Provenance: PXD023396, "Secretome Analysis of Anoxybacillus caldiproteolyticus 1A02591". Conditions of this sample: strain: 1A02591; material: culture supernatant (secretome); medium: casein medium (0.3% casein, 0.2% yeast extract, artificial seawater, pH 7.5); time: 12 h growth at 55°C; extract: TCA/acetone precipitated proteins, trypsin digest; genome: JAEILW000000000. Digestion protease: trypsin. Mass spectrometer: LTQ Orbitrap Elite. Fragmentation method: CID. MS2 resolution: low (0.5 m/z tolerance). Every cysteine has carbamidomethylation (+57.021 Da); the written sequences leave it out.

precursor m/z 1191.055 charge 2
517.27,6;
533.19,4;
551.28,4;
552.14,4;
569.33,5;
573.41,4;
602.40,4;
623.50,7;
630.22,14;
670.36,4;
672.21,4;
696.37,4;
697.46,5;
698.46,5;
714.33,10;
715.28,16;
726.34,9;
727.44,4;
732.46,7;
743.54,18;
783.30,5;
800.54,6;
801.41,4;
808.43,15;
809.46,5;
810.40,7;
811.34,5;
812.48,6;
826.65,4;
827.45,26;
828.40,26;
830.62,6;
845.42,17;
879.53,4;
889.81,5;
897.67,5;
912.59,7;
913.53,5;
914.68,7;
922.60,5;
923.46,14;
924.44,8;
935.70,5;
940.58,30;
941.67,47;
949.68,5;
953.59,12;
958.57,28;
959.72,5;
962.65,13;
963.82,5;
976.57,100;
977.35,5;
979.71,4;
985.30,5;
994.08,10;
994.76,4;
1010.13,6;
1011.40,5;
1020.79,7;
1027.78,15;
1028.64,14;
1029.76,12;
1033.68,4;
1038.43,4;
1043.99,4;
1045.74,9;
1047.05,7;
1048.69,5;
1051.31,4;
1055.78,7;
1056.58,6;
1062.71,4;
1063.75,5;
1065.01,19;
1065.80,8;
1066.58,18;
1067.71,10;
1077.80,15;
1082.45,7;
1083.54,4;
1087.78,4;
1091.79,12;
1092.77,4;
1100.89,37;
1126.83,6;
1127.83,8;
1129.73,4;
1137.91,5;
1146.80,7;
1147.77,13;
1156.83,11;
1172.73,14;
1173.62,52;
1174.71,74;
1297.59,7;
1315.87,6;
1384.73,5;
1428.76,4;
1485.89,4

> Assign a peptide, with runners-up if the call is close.
AKEEGSHTIICASTGNTSAAAAAY [near certain]

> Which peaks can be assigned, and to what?
1100.89 b23^2+; 958.57 b19^2+; 1065.01 b22^2+; 1066.58 b10; 743.54 b14^2+; 962.65 y20^2+; 1091.79 y22^2+ or b23-18^2+; 953.59 b9; 994.08 b20^2+; 1067.71 b10 iso1; 812.48 a8; 1384.73 b13; 1428.76 y15; 602.40 b6

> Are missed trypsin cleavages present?
The enzyme failed to cut after K2, giving a count of 1.